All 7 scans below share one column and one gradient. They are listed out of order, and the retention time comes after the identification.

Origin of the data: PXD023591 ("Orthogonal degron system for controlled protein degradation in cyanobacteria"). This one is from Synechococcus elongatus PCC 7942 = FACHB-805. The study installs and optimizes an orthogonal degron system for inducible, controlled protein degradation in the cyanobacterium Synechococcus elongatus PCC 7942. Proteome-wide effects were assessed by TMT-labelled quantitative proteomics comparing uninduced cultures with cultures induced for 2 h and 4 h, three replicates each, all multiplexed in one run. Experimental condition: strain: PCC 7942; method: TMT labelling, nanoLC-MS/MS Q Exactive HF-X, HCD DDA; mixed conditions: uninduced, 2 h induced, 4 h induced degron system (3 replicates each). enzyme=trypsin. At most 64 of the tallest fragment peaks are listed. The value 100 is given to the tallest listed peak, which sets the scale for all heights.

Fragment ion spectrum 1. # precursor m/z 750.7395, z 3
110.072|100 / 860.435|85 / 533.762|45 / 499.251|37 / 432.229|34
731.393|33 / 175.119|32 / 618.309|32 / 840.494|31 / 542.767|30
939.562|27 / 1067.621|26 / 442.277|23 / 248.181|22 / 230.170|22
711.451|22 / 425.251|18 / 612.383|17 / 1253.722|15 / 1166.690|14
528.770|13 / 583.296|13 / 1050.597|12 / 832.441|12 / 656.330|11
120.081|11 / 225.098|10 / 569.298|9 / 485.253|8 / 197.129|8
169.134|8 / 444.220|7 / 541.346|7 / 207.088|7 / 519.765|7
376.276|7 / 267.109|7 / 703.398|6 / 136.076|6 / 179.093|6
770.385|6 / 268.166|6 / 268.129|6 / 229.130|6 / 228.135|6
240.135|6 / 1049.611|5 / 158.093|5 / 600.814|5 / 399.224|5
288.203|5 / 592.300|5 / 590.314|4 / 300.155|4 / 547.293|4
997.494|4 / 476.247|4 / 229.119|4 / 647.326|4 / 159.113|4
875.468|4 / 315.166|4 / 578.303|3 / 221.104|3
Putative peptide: [TMT6plex]-SDWLEHSVQVEVAVPVAR
Conf.: very high
Lower-ranked matches: n/a
Fragment matches:
m/z 110.072: Imm-H
m/z 860.435: b5
m/z 533.762: b7-H2O^2
m/z 499.251: b6^2
m/z 432.229: b2
m/z 731.393: b4
m/z 175.119: y1
m/z 618.309: b3
m/z 840.494: y8
m/z 542.767: b7^2
m/z 939.562: y9
m/z 1067.621: y10
m/z 442.277: y4
m/z 230.170: tag ion
m/z 711.451: y7
m/z 425.251: y4-NH3
m/z 612.383: y6
m/z 1253.722: y12
m/z 1166.690: y11
m/z 583.296: b8-H2O^2
m/z 1050.597: y10-NH3
m/z 832.441: a5
m/z 656.330: b9^2
m/z 225.098: HS internal
m/z 197.129: VP internal
m/z 169.134: VP-CO internal
m/z 541.346: y5
m/z 207.088: HS-H2O internal
m/z 267.109: EH internal
m/z 703.398: a4
m/z 770.385: b11^2
m/z 268.166: AVP internal
m/z 229.130: y2-NH3
m/z 228.135: VQ internal
m/z 1049.611: y10-H2O
m/z 158.093: y1-NH3
m/z 399.224: VEVA internal
m/z 592.300: b8^2
m/z 590.314: a3
m/z 300.155: EVA internal
m/z 997.494: b6
m/z 229.119: VE internal
m/z 647.326: b9-H2O^2
m/z 315.166: SVQ internal
Recorded at 70.7 min

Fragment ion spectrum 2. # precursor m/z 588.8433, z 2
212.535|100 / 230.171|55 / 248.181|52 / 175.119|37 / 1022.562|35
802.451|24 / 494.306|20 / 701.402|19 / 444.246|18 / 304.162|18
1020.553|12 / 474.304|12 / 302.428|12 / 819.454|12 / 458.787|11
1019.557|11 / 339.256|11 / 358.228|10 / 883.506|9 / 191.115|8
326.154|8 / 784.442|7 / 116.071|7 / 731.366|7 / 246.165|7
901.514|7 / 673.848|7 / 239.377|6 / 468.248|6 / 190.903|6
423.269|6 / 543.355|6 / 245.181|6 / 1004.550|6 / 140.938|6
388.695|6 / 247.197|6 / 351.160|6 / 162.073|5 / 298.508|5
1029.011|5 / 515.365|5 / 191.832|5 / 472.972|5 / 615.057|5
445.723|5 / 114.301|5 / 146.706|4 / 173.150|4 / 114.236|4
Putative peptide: [TMT6plex]-QTELTVTR
Conf.: very high
Lower-ranked matches: n/a
Fragment matches:
m/z 230.171: tag ion
m/z 175.119: y1
m/z 802.451: b5
m/z 701.402: b4
m/z 819.454: y7
m/z 358.228: b1
m/z 883.506: b6-H2O
m/z 784.442: b5-H2O
m/z 901.514: b6
Recorded at 26.8 min

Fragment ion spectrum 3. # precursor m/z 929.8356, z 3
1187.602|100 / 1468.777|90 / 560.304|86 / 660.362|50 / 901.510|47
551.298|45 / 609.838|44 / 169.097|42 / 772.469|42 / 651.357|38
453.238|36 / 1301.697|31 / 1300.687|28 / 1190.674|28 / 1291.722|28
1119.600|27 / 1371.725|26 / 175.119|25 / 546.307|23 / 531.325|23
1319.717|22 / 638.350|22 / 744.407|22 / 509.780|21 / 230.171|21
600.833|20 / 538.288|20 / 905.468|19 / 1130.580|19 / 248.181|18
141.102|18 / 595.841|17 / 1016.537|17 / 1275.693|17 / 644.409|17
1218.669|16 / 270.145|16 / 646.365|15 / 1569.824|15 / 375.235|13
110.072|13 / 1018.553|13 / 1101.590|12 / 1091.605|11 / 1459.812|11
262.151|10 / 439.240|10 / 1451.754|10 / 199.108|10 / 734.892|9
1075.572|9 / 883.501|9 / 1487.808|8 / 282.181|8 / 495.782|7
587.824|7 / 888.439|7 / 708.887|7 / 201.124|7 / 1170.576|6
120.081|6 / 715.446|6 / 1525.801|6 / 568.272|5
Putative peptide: [TMT6plex]-ERGGFELTVTPAIGNDEGALGVISR
Conf.: very high
Lower-ranked matches: n/a
Fragment matches:
m/z 1187.602: y12
m/z 1468.777: y15
m/z 560.304: b8^2
m/z 660.362: b10^2
m/z 901.510: y9
m/z 551.298: b8-H2O^2
m/z 609.838: b9^2
m/z 169.097: PA internal
m/z 772.469: y8
m/z 651.357: b10-H2O^2
m/z 453.238: b6^2
m/z 1301.697: b10-H2O
m/z 1300.687: y13
m/z 1190.674: a9
m/z 1291.722: a10
m/z 1119.600: b8
m/z 1371.725: y14
m/z 175.119: y1
m/z 531.325: y5
m/z 1319.717: b10
m/z 744.407: b12^2
m/z 509.780: b7^2
m/z 230.171: tag ion
m/z 600.833: b9-H2O^2
m/z 905.468: b6
m/z 1130.580: y11
m/z 141.102: PA-CO internal
m/z 1016.537: y10
m/z 644.409: y6
m/z 1218.669: b9
m/z 270.145: TPA internal
m/z 1569.824: y16
m/z 375.235: y3
m/z 1018.553: b7
m/z 1101.590: b8-H2O
m/z 1091.605: a8
m/z 1459.812: a12
m/z 262.151: y2
m/z 1451.754: y15-NH3
m/z 199.108: TP internal
m/z 734.892: y15^2
m/z 883.501: y9-H2O
m/z 1487.808: b12
m/z 282.181: PAI internal
m/z 888.439: b6-NH3
m/z 708.887: b11^2
m/z 201.124: TV internal
m/z 1170.576: y12-NH3
m/z 120.081: Imm-F
m/z 715.446: y7
m/z 568.272: PAIGND internal
Recorded at 72.9 min

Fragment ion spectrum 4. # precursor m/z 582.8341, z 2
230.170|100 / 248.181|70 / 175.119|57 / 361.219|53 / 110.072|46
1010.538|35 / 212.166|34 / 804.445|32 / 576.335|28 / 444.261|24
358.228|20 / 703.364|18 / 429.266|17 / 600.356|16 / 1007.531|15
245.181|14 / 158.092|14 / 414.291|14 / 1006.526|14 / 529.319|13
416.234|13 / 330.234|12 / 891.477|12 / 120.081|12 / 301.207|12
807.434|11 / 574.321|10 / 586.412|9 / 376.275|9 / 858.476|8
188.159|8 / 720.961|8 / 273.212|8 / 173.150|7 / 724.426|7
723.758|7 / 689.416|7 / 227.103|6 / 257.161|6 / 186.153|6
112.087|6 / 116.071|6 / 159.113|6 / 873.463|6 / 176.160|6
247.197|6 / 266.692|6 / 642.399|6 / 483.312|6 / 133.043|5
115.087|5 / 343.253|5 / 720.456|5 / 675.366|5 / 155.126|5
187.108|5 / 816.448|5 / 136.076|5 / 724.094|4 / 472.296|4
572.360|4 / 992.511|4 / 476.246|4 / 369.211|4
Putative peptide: [TMT6plex]-QAFIDSVR
Conf.: very high
Lower-ranked matches: n/a
Fragment matches:
m/z 230.170: tag ion
m/z 175.119: y1
m/z 361.219: y3
m/z 804.445: b5
m/z 576.335: b3
m/z 358.228: b1
m/z 429.266: b2
m/z 158.092: y1-NH3
m/z 330.234: a1
m/z 891.477: b6
m/z 120.081: Imm-F
m/z 807.434: y7
m/z 574.321: prec-NH3^2
m/z 689.416: b4
m/z 257.161: y2-NH3
m/z 112.087: Imm-R-NH3
m/z 873.463: b6-H2O
m/z 476.246: y4
Recorded at 41.2 min

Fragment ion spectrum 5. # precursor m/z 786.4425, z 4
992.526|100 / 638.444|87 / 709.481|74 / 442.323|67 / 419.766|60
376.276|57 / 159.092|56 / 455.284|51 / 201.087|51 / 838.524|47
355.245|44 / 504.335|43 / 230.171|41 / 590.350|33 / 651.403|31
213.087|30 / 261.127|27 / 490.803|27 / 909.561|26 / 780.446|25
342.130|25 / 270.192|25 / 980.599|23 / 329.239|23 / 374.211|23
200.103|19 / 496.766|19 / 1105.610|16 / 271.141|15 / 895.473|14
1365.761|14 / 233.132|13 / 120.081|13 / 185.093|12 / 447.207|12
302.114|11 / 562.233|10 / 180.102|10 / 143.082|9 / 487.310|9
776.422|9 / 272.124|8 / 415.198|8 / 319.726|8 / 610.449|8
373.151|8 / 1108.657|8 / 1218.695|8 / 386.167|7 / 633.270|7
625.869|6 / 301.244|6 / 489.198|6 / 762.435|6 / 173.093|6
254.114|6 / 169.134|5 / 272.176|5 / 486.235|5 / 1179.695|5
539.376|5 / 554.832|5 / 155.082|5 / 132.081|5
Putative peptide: [TMT6plex]-VLPVAEAAQAADWIM[Oxidation]ILLPDEFQK[TMT6plex]
Conf.: very high
Lower-ranked matches: n/a
Fragment matches:
m/z 992.526: y6
m/z 638.444: b4
m/z 709.481: b5
m/z 442.323: b2
m/z 376.276: y1
m/z 159.092: Imm-W
m/z 201.087: AE internal
m/z 838.524: b6
m/z 504.335: y2
m/z 230.171: tag ion
m/z 651.403: y3
m/z 213.087: PD internal
m/z 261.127: IM[Oxidation] internal
m/z 909.561: b7
m/z 780.446: y4
m/z 342.130: PDE internal
m/z 980.599: b8
m/z 329.239: b1
m/z 374.211: IM[Oxidation]I internal
m/z 200.103: AQ internal
m/z 496.766: y6^2
m/z 1105.610: y7
m/z 271.141: AAQ internal
m/z 895.473: y5
m/z 1365.761: b12
m/z 233.132: IM[Oxidation]-CO internal
m/z 120.081: Imm-F
m/z 185.093: PD-CO internal
m/z 447.207: WIM[Oxidation] internal
m/z 302.114: DW internal
m/z 562.233: DWIM[Oxidation] internal
m/z 143.082: AA internal
m/z 487.310: y2-NH3
m/z 272.124: AEA internal
m/z 415.198: DWI internal
m/z 610.449: a4
m/z 373.151: ADW internal
m/z 1108.657: b9
m/z 1218.695: y8
m/z 386.167: QAAD internal
m/z 301.244: a1
m/z 489.198: PDEF internal
m/z 762.435: y4-H2O
m/z 173.093: AE-CO internal
m/z 254.114: AEA-H2O internal
m/z 486.235: ADWI internal
m/z 1179.695: b10
m/z 539.376: b3
Recorded at 122.1 min

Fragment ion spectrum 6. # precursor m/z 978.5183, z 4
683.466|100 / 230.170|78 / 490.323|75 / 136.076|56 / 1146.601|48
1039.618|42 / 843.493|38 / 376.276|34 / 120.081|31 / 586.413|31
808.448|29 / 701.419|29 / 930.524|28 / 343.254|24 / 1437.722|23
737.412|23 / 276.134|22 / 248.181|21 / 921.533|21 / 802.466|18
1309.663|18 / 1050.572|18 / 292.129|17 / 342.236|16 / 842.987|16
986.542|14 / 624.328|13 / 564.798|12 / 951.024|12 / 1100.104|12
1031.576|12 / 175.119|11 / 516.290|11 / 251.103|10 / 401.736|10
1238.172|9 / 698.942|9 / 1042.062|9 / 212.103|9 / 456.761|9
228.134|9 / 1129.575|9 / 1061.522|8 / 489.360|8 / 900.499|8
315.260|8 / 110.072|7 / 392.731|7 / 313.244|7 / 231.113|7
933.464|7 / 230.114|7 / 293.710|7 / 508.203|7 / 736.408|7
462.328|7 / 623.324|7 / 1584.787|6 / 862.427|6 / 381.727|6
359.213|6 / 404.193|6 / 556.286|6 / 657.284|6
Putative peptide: [TMT6plex]-LFPNTQTDYQFQVQATDC[Carbamidomethyl]QK[TMT6plex]PVC[Carbamidomethyl]PPLK[TMT6plex]
Conf.: very high
Lower-ranked matches: n/a
Fragment matches:
m/z 683.466: y4
m/z 230.170: tag ion
m/z 490.323: b2
m/z 136.076: Imm-Y
m/z 1146.601: b8
m/z 1039.618: y7
m/z 843.493: y5
m/z 376.276: y1
m/z 120.081: Imm-F
m/z 586.413: y3
m/z 701.419: b4
m/z 930.524: b6
m/z 343.254: b1
m/z 1437.722: b10
m/z 276.134: QF internal
m/z 802.466: b5
m/z 1309.663: b9
m/z 1050.572: y14^2
m/z 292.129: YQ internal
m/z 342.236: y4^2
m/z 842.987: y10^2
m/z 986.542: y13^2
m/z 951.024: y12^2
m/z 1100.104: y15^2
m/z 1031.576: b7
m/z 698.942: y8^2
m/z 1042.062: y14-NH3^2
m/z 212.103: PN internal
m/z 228.134: QV internal
m/z 1129.575: b8-NH3
m/z 489.360: y2
m/z 900.499: y11^2
m/z 315.260: a1
m/z 230.114: TQ internal
m/z 293.710: y3^2
m/z 508.203: QTDY internal
m/z 462.328: a2
m/z 1584.787: b11
m/z 404.193: QFQ internal
m/z 657.284: PNTQTD internal
Recorded at 74.2 min

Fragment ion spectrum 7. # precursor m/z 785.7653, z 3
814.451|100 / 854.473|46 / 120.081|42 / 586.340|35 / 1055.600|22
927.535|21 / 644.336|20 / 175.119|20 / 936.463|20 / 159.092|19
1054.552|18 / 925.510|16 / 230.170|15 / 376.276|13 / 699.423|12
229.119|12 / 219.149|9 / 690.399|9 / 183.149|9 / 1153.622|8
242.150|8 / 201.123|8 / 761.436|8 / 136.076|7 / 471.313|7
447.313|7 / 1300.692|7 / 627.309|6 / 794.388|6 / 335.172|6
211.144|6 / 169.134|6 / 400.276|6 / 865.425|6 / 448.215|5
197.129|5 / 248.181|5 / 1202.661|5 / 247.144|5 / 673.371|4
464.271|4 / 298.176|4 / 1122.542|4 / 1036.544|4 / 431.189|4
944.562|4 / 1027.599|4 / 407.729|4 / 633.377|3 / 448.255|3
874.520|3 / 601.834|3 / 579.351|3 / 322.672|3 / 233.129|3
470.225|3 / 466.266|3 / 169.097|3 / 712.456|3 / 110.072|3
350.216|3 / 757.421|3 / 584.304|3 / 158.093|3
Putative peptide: [TMT6plex]-GLADLDLQFVEAPLPVTGDR
Conf.: very high
Lower-ranked matches: n/a
Fragment matches:
m/z 814.451: b6
m/z 854.473: y8
m/z 120.081: Imm-F
m/z 586.340: b4
m/z 1055.600: b8
m/z 927.535: b7
m/z 644.336: y6
m/z 175.119: y1
m/z 1054.552: y10
m/z 925.510: y9
m/z 230.170: tag ion
m/z 699.423: b5
m/z 229.119: DL internal
m/z 219.149: FV-CO internal
m/z 183.149: PL-CO internal
m/z 1153.622: y11
m/z 242.150: LQ internal
m/z 201.123: VT internal
m/z 471.313: b3
m/z 1300.692: y12
m/z 627.309: y6-NH3
m/z 211.144: PL internal
m/z 169.134: PV-CO internal
m/z 400.276: b2
m/z 448.215: y4
m/z 197.129: PV internal
m/z 1202.661: b9
m/z 247.144: FV internal
m/z 298.176: PVT internal
m/z 1036.544: y10-H2O
m/z 431.189: y4-NH3
m/z 1027.599: a8
m/z 322.672: y6^2
m/z 470.225: PVTGD internal
m/z 169.097: AP internal
m/z 757.421: y7
m/z 158.093: y1-NH3
Recorded at 97.1 min